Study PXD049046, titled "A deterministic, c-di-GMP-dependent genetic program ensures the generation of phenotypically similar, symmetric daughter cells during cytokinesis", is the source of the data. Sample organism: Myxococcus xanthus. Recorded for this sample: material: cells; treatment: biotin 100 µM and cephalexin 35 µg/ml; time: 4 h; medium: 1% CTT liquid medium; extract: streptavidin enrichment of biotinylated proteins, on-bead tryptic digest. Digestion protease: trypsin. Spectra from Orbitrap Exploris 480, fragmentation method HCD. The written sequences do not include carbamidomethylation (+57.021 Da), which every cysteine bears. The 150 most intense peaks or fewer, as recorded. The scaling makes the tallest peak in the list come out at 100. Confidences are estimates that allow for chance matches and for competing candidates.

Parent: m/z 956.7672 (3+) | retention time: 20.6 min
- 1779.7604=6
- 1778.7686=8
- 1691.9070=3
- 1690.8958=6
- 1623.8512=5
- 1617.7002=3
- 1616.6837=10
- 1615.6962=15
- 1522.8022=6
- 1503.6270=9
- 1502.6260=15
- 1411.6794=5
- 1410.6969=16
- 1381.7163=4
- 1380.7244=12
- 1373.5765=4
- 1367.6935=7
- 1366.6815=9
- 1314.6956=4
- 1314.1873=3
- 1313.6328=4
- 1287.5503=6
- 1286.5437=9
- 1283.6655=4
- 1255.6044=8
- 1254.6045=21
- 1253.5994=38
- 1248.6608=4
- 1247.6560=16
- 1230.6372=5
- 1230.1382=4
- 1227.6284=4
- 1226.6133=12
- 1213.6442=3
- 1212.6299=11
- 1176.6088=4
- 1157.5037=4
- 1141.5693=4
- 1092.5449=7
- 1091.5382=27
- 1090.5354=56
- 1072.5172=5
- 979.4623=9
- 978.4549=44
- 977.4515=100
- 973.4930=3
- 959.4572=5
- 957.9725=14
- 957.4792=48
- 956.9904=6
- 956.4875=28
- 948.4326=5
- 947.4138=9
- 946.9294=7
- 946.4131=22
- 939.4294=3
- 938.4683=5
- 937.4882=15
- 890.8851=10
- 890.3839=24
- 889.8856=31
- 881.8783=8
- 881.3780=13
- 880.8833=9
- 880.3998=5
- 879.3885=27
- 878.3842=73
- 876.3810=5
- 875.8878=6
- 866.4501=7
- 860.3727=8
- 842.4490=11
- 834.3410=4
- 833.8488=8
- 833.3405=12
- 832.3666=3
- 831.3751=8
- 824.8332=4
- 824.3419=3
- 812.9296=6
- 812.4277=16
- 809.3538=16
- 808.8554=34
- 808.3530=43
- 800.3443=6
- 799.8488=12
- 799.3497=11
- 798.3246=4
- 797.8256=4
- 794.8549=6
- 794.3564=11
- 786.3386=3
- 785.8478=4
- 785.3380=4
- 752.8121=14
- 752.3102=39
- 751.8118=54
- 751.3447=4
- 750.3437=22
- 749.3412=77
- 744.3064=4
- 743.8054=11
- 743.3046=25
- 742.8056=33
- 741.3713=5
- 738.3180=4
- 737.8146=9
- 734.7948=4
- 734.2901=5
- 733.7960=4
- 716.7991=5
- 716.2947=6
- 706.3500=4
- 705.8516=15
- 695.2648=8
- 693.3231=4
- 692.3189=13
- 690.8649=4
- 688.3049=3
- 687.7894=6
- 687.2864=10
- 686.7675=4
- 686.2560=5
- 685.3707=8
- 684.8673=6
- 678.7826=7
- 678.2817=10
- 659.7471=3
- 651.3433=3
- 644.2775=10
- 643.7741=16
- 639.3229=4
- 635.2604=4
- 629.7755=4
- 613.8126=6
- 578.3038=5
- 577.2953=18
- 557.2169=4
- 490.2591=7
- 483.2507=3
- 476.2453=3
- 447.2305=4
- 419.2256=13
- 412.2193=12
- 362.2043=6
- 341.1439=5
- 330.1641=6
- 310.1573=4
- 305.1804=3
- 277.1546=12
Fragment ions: 305.1804 [y3+ +SAK], 362.2043 [y4+ +G], 419.2256 [y5+ +G], 490.2591 [y6+ +A], 577.2953 [y7+ +S], 692.3189 [y8+ +D], 749.3412 [y9+ +G], 878.3842 [y10+ +E], 977.4515 [y11+ +V], 1090.5354 [y12+ +I], 1253.5994 [y13+ +Y], 1366.6815 [y14+ +L], 831.3751 [b7+], 946.4131 [b8+ +D], 1157.5037 [b10+ +PN], 1286.5437 [b11+ +E], 643.7741 [b11++], 1373.5765 [b12+ +S], 687.2864 [b12++], 1502.6260 [b13+ +E], 751.8118 [b13++], 1615.6962 [b14+ +L], 808.3530 [b14++], 1778.7686 [b15+ +Y], 889.8856 [b15++], 860.3727 [y10-H2O+], 1072.5172 [y12-H2O+], 635.2604 [b11-NH3++], 678.2817 [b12-H2O++], 742.8056 [b13-H2O++], 799.3497 [b14-H2O++], 799.8488 [b14-NH3++], 880.8833 [b15-H2O++], 881.3780 [b15-NH3++], 277.1546 [LY internal], 330.1641 [SEL internal], 341.1439 [PNE internal], 557.2169 [PNESE internal], 578.3038 [y7+ isotope], 644.2775 [b11++ isotope], 678.7826 [b12-H2O++ isotope], 687.7894 [b12++ isotope], 693.3231 [y8+ isotope], 743.3046 [b13-H2O++ isotope], 743.8054 [b13-H2O++ 2nd isotope], 744.3064 [b13-H2O++ 3rd isotope], 750.3437 [y9+ isotope], 751.3447 [y9+ 2nd isotope], 752.3102 [b13++ isotope], 752.8121 [b13++ 2nd isotope], 800.3443 [b14-NH3++ isotope], 808.8554 [b14++ isotope], 809.3538 [b14++ 2nd isotope], 879.3885 [y10+ isotope], 880.3998 [y10+ 2nd isotope], 881.8783 [b15-NH3++ isotope], 890.3839 [b15++ isotope], 890.8851 [b15++ 2nd isotope], 947.4138 [b8+ isotope], 978.4549 [y11+ isotope], 979.4623 [y11+ 2nd isotope], 1091.5382 [y12+ isotope], 1092.5449 [y12+ 2nd isotope], 1254.6045 [y13+ isotope], 1255.6044 [y13+ 2nd isotope], 1287.5503 [b11+ isotope], 1367.6935 [y14+ isotope], 1503.6270 [b13+ isotope], 1779.7604 [b15+ isotope]
Interpretation: LADCQSRDPNESELYIVEGDSAGGSAK - 0.99
Mods: only the fixed ones
Formula: C117H186N34O48S
Error: -2.8 ppm
Share of listed intensity explained: 68%
Bond coverage: 17 of 26
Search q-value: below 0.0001
Protein match: DNA gyrase subunit B (gyrB, Q1DFM8)
Residues whose order the peaks leave open: L1-R7, P9-N10, S25-K27
Likely co-fragmented peptide: LFGDAPSPTADPAQVASNR, charge 2, m/z 957.47; its peaks: 447.2305 [y4+], 842.4490 [y8+], 957.4792 [y9+], 1226.6133 [y12+], 1410.6969 [y14+]